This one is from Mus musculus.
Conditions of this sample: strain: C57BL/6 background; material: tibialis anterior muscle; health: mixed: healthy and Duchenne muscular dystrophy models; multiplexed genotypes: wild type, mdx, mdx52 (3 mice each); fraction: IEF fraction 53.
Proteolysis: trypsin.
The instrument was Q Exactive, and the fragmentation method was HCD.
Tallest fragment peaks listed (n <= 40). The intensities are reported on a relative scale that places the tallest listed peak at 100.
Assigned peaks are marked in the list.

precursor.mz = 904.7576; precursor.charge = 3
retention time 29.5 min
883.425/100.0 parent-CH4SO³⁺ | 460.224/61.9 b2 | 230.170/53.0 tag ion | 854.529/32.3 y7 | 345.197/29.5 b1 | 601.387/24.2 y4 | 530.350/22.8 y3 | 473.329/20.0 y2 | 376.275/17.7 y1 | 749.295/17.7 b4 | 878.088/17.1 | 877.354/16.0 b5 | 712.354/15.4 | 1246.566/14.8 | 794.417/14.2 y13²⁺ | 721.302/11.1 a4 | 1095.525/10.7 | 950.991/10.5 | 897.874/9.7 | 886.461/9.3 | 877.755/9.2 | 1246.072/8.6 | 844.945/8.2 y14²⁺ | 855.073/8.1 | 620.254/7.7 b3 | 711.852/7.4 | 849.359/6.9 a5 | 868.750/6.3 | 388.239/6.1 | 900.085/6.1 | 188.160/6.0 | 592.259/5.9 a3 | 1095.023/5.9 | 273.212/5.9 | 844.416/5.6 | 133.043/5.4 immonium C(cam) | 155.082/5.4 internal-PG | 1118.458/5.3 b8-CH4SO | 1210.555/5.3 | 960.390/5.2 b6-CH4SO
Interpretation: (tmt)-DDC(cam)EQM(ox)TGLC(cam)SC(cam)RPGVAGPK(tmt) (prob. 99%)
Modified residues: a TMT 6/10/11-plex tag on the N-terminus, carbamidomethylation on C3, oxidation on M6, carbamidomethylation on C10, carbamidomethylation on C12 and a TMT 6/10/11-plex tag on K20; Elemental formula: C103[13C]8H184N30[15N]2O38S4; Theoretical neutral mass: 2711.2541 Da; Cleavages seen: 12 of 19; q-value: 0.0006; Protein match: Agrin (Agrn, A2ASQ1); Species: Mus musculus